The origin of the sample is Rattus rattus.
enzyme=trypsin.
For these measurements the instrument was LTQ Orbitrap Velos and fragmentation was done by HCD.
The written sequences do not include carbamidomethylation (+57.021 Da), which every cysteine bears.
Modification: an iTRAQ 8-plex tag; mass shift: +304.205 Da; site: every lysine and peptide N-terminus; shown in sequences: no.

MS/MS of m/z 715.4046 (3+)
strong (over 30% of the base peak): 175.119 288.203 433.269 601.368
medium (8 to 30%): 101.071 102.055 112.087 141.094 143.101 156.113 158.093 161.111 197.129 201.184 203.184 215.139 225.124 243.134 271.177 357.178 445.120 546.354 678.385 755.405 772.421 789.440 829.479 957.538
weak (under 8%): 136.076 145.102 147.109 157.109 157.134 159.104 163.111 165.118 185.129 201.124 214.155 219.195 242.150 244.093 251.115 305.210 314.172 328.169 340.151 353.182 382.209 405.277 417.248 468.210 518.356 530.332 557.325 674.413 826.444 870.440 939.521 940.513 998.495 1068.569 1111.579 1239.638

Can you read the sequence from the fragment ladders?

Precursor at m/z 715.4046 and 3+, hence neutral mass 2143.192 Da.

Start at 19.018 (water plus a proton) and follow the y series from the C-terminus:
y1 175.119: +156.101 = R
y2 288.203: +113.084 = L/I
y3 417.248: +129.045 = E
y4 530.332: +113.084 = L/I
y5 601.368: +71.036 = A
y7 829.479: +228.111 = perhaps D + L/I, or E + V, or M + P (order unknown)
y8 957.538: +128.059 = Q
From the final y ion to the whole peptide (MH+): 1186.66 = residues not identified by this step

Start at 1.007 (a proton) and follow the b series from the N-terminus:
b1 433.269: +432.262 = Q with the terminal +304.21
b2 546.354: +113.085 = L/I
b3 674.413: +128.059 = Q
b4 789.440: +115.027 = D

Joining the ladders at b 789.440 and y 957.538: 398.23 = residues not identified by this step

The steps fix QLQD<gap 398.23>Q<gap 228.111>ALELR, where a mass stands for residues that they leave open. Each L may be isoleucine.

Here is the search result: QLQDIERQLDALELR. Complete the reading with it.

Gap 398.23 -> IER (398.228)
Gap 228.111 -> LD (228.111)
The whole peptide comes to 2143.190 Da, against 2143.192 measured.

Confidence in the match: high
Fragment assignments:
101.071 immonium Q
102.055 immonium E
112.087 immonium R-NH3
157.109 y1-H2O
157.134 int AL-CO
158.093 y1-NH3
175.119 y1
185.129 int AL
214.155 int LQ-CO
215.139 int IE-CO
225.124 int IE-H2O
242.150 int LQ
243.134 int IE
244.093 int QD
271.177 y2-NH3
288.203 y2
305.210 cleaved tag
314.172 int ALE
357.178 int LQD
405.277 a1
417.248 y3
433.269 b1
518.356 a2
530.332 y4
546.354 b2
557.325 y9²⁺
601.368 y5
674.413 b3
678.385 y11²⁺
772.421 b10²⁺
789.440 b4
829.479 y7
939.521 y8-H2O
940.513 y8-NH3
957.538 y8